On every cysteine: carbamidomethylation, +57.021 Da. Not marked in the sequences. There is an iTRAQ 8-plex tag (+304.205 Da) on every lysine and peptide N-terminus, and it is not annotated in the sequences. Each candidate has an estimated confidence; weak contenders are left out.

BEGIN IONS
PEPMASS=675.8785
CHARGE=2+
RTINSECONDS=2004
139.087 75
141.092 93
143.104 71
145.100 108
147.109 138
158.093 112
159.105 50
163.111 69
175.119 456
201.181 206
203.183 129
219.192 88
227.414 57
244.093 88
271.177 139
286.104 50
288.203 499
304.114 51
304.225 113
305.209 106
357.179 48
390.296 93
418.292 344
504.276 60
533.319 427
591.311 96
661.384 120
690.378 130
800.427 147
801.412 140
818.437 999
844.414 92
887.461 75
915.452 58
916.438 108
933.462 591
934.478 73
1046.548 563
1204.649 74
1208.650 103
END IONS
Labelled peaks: 158.093 y1-17; 175.119 y1; 244.093 internal-N[+0.9840]Q; 271.177 y2-17; 286.104 internal-SSE-18; 288.203 y2; 304.114 internal-SSE; 418.292 b1; 504.276 y4; 533.319 b2; 591.311 y5; 661.384 b3; 690.378 y6; 800.427 y7-18; 801.412 y7-17; 818.437 y7; 915.452 y8-18; 916.438 y8-17; 933.462 y8
Hits:
* LN[+0.9840]QVSSEIR, probability 99%
PTMs: deamidation on N2; Theoretical neutral mass: 1349.7457 Da; Mass error: -2.4 ppm; Share of listed intensity explained: 66%; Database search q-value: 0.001

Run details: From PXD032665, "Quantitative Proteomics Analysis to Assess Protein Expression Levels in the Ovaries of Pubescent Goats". Organism(s): Capra hircus. Recorded for this sample: strain: Anhui white goat; material: ovary; itraq mix: prepubertal and pubertal ovaries. Enzymatic digestion was performed using trypsin. Data acquired on Q Exactive HF.